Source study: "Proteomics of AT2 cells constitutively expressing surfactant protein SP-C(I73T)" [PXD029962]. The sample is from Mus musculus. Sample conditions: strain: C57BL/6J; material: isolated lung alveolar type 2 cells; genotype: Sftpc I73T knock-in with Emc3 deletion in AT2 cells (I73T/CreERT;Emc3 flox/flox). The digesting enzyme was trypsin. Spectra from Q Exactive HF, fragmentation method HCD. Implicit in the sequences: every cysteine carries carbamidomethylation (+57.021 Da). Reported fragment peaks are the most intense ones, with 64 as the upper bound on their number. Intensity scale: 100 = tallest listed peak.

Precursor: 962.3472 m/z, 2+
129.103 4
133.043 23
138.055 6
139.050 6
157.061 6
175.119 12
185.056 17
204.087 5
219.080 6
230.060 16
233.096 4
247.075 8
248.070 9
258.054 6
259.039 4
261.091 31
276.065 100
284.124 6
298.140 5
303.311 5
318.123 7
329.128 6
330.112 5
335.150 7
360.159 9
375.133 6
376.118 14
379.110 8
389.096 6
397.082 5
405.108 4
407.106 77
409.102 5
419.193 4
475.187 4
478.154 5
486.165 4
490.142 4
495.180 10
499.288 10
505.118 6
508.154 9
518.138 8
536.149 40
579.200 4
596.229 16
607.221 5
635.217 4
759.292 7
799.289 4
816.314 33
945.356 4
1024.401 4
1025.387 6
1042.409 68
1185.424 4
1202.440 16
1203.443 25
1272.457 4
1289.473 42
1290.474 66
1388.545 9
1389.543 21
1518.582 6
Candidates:
- CDMEVSCPEGYTCCR (firm)
PTMs: only the fixed ones | Calculated mass: 1922.6726 Da | Precursor mass error: +3.8 ppm | Share of listed intensity explained: 79% | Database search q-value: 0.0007 | Protein match: Progranulin (Grn, P28798) | Organism: Mus musculus
Annotation:
129.103 4 ?
133.043 23 a1
138.055 6 ?
139.050 6 ?
157.061 6 ?
175.119 12 y1
185.056 17 ?
204.087 5 ?
219.080 6 int DM-CO
230.060 16 ?
233.096 4 int ME-CO
247.075 8 int DM
248.070 9 a2
258.054 6 b2-H2O
259.039 4 ?
261.091 31 int ME
276.065 100 b2
284.124 6 int PEG
298.140 5 ?
303.311 5 ?
318.123 7 y2-NH3
329.128 6 ?
330.112 5 ?
335.150 7 y2
360.159 9 int MEV
375.133 6 ?
376.118 14 int DME
379.110 8 a3
389.096 6 b3-H2O
397.082 5 ?
405.108 4 ?
407.106 77 b3
409.102 5 ?
419.193 4 ?
475.187 4 int DMEV
478.154 5 y3-NH3
486.165 4 ?
490.142 4 ?
495.180 10 y3
499.288 10 ?
505.118 6 ?
508.154 9 a4
518.138 8 b4-H2O
536.149 40 b4
579.200 4 y4-NH3
596.229 16 y4
607.221 5 a5
635.217 4 b5
759.292 7 y5
799.289 4 y6-NH3
816.314 33 y6
945.356 4 y7
1024.401 4 y8-H2O
1025.387 6 y8-NH3
1042.409 68 y8
1185.424 4 y9-NH3
1202.440 16 y9
1203.443 25 ?
1272.457 4 y10-NH3
1289.473 42 y10
1290.474 66 y10 M+1
1388.545 9 y11
1389.543 21 ?
1518.582 6 ?